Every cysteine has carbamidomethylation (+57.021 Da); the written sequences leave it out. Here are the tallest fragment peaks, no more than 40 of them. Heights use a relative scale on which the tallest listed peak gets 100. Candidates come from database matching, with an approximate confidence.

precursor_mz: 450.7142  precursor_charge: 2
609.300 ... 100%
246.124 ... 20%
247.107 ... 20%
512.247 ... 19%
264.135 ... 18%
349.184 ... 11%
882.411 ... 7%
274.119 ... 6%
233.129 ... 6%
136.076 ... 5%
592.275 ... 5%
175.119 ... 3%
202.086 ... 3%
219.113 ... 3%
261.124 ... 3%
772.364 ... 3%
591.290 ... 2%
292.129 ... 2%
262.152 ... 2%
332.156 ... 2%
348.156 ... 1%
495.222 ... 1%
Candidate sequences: {"QYPYSSR": 0.99}
Explained intensity: 78%; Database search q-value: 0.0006; From protein: Phosphotriesterase-related protein (LOC113498045, A0A7E5VZM3); Protein positions: 59-65; Taxon: Trichoplusia ni; Measured neutral mass: 899.414 Da
Fragment assignments: 609.300 = y(5); 512.247 = y(4); 264.135 = a(2); 349.184 = y(3); 274.119 = b(2)-H2O; 233.129 = YP-CO internal; 136.076 = Y immonium; 592.275 = y(5)-NH3; 175.119 = y(1); 261.124 = YP internal; 772.364 = y(6); 591.290 = y(5)-H2O; 292.129 = b(2); 262.152 = y(2); 332.156 = y(3)-NH3; 348.156 = PYS internal; 495.222 = y(4)-NH3

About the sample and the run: The study covers Spodoptera frugiperda and Trichoplusia ni. Recorded for this sample: strain: High Five; material: cells; extract: tryptic peptides, high pH reversed-phase prefractionated; method: MaxQuant Andromeda peak list, HCD FTMS. Protease used: trypsin. Note that fragments of known charge are reported as if singly charged.